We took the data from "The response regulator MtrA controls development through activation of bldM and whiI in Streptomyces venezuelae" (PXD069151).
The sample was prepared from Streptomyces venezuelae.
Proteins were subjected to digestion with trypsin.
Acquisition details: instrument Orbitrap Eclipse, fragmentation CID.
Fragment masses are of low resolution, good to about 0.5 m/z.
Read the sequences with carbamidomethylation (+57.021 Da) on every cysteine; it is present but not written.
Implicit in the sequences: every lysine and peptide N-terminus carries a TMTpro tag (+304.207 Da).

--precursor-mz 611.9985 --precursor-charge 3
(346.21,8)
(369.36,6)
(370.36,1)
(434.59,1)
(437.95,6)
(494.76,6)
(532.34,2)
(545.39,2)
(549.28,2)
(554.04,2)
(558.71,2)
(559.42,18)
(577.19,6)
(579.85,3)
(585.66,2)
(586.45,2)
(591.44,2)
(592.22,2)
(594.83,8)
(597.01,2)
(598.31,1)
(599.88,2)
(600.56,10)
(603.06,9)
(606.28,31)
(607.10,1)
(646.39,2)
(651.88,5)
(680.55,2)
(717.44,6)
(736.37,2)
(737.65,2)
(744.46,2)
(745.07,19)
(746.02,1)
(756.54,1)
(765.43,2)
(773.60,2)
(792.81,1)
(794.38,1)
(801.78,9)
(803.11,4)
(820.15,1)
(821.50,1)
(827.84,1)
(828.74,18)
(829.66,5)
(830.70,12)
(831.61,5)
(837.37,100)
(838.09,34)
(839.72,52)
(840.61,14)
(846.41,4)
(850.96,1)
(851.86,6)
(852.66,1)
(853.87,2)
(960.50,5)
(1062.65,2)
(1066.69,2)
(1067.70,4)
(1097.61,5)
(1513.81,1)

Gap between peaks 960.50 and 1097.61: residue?
A gap of 137.11 fits histidine (H), residue mass 137.06.

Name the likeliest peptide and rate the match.
KHNEANGEGNR, near certain, 99%

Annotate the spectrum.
{"606.28": "parent-H2O+++", "745.07": "b8++", "559.42": "b4++", "830.70": "b10++", "346.21": "y3", "594.83": "b5++", "369.36": "b1++", "717.44": "y7", "437.95": "b2++", "960.50": "y9", "651.88": "b6++", "1097.61": "y10", "846.41": "y8", "532.34": "y5", "737.65": "b1", "549.28": "y10++", "646.39": "y6"}

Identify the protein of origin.
Glycogen debranching enzyme GlgX (glgX, A0A5P2CPM2), residues 524 to 534.

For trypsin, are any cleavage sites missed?
The chain stayed uncut after K1, which makes 1.

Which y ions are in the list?
y3, y5, y6, y7, y8, y9 and y10.

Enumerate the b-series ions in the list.
b1, b2, b4, b5, b6, b8 and b10.